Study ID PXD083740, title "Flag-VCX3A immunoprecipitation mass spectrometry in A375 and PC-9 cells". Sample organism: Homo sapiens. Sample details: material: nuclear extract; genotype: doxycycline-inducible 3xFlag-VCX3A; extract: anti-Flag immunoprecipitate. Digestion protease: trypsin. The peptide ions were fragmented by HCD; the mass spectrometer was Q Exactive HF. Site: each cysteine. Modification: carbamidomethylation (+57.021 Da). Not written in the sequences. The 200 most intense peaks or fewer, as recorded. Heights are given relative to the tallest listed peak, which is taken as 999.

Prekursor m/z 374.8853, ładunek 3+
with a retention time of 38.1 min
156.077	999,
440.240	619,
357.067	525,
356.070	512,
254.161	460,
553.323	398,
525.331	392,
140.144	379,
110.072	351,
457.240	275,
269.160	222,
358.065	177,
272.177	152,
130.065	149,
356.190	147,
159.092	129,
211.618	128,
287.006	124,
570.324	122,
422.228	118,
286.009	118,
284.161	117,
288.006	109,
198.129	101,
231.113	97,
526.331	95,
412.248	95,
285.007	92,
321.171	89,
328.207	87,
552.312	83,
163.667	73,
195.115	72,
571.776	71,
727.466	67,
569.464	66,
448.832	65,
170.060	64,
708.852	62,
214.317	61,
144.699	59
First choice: RPWILTSLH (very high, 99%)
Calculated monoisotopic mass: 1121.6346 Da
Mass error: -0.4 ppm
Protein match: Coatomer subunit alpha (COPA, P53621)
Location: 21-29
Organism: Homo sapiens
Precursor neutral mass: 1121.634 Da
Peak annotations:
| m/z | ion |
|---|---|
| 110.072 | immonium H |
| 156.077 | y1 |
| 159.092 | immonium W |
| 211.618 | b3-18^2 |
| 254.161 | b2 |
| 269.160 | y2 |
| 356.190 | y3 |
| 412.248 | a3 |
| 422.228 | b3-18 |
| 440.240 | b3 |
| 457.240 | y4 |
| 525.331 | a4 |
| 526.331 | a4 isotope |
| 552.312 | y5-18 |
| 553.323 | b4 |
| 570.324 | y5 |